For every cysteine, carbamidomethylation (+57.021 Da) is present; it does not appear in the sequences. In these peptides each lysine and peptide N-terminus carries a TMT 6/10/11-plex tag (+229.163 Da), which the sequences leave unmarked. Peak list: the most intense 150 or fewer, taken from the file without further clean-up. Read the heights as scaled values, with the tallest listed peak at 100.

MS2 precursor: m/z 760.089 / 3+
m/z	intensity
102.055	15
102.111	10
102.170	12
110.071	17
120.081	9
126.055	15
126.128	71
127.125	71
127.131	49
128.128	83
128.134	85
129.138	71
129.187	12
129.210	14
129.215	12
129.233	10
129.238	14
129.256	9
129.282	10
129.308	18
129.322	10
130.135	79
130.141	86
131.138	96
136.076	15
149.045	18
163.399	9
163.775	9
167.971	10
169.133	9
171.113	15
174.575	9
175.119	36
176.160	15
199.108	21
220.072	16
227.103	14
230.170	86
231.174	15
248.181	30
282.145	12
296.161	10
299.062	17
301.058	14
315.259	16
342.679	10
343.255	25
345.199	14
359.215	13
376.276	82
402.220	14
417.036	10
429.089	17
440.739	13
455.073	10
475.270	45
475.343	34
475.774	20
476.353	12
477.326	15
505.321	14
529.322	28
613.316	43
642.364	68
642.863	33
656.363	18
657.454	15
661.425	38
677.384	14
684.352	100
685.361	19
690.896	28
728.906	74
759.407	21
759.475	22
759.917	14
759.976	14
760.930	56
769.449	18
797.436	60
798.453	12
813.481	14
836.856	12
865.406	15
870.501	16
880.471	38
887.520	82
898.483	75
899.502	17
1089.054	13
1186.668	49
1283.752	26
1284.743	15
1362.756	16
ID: DGPNALTPPPTTPEWVK (0.99)
Modifications: only the fixed ones | Molecular formula: C99[13C]8H166N22[15N]2O30 | Calculated monoisotopic mass: 2277.2411 Da | Explained intensity: 62% | Cleavages seen: 12 of 16 | Order taken from the database: P3-N4, P10-T12, P13-E14
Marked peaks:
m/z 684.352: b5
m/z 131.138: reporter ion
m/z 130.141: reporter ion
m/z 230.170: intact tag
m/z 128.134: reporter ion
m/z 128.128: reporter ion
m/z 887.520: y5
m/z 376.276: y1
m/z 130.135: reporter ion
m/z 898.483: b7
m/z 127.125: reporter ion
m/z 129.138: reporter ion
m/z 126.128: reporter ion
m/z 642.364: y9++
m/z 797.436: b6
m/z 1186.668: y8
m/z 127.131: reporter ion
m/z 613.316: b4
m/z 880.471: b7-H2O
m/z 661.425: y3
m/z 475.343: y2
m/z 642.863: y9++ iso1
m/z 690.896: y10++
m/z 199.108: int(TP)
m/z 685.361: b5 iso1
m/z 1362.756: y10-H2O
m/z 870.501: y5-NH3
m/z 102.055: immonium E
m/z 171.113: int(TP-CO)
m/z 231.174: intact tag iso1
m/z 345.199: b1
m/z 227.103: int(PE)
m/z 402.220: b2
m/z 296.161: int(TPP)

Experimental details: The material is from Rattus norvegicus. Experimental condition: strain: INS-1E; material: cell lysate; medium: Krebs-Ringer bicarbonate HEPES buffer; multiplexed conditions: high glucose 16.7 mM and low glucose 2.5 mM at 5, 30 and 60 min. The protease used was trypsin. Instrument = LTQ Orbitrap Elite.